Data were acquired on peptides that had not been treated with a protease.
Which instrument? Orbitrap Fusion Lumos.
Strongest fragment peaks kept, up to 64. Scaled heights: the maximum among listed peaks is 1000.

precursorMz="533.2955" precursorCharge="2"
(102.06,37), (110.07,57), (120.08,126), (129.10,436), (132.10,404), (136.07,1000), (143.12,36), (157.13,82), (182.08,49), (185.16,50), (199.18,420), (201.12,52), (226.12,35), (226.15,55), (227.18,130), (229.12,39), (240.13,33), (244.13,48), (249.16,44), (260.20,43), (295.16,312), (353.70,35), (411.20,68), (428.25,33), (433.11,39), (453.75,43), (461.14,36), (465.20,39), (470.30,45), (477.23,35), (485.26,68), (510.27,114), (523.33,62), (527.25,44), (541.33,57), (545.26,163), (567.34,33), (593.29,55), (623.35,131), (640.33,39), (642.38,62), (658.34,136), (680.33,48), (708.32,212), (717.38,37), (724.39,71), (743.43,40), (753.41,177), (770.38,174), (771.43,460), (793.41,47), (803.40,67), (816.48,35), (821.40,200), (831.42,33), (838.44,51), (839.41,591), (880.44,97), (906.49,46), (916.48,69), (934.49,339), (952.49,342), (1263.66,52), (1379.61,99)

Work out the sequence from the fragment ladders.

Precursor at m/z 533.2955 and 2+, hence neutral mass 1064.576 Da.

y ions, from the C-terminus, starting at water plus a proton (19.018):
y1 132.10: +113.08 = L/I
y2 295.16: +163.06 = Y
y ion 724.39: +429.23 = a gap that this step does not resolve
y ion 839.41: +115.02 = D
y ion 952.49: +113.08 = L/I
Last y -> MH+ (whole peptide): 113.09 = L/I

b ions in order from the N-terminus, measured from a proton (1.007):
b2 227.18: +226.17 = perhaps L/I + L/I
b4 470.30: +243.12 = a gap (could be D + K, or G + W, or R + S, in either order)
b5 541.33: +71.03 = A
b6 642.38: +101.05 = T
b7 771.43: +129.05 = E
b8 934.49: +163.06 = Y
(MH+ - H2O) less the final b ion: 113.08 = L/I

From b 470.30, y 724.39 and the neutral mass: 128.10 = K

Record: peptide ILDKATEYI, matched; mass 1064.575 Da, calculated. The mass differences alone cannot distinguish L from I.

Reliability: 99%
Annotation: y1 at 132.10, y2 at 295.16, y6 at 724.39, y7 at 839.41, y8 at 952.49, b2 at 227.18, b4 at 470.30, b5 at 541.33, b6 at 642.38, b7 at 771.43, b8 at 934.49, y7-H2O at 821.40, b5-H2O at 523.33, b7-H2O at 753.41, b8-H2O at 916.48, a2 at 199.18, a7 at 743.43, a8 at 906.49, int LD-CO at 201.12, int LD at 229.12, int DK at 244.13, int LDKA at 428.25, int ATEY at 465.20, imm(E) at 102.06, imm(Y) at 136.07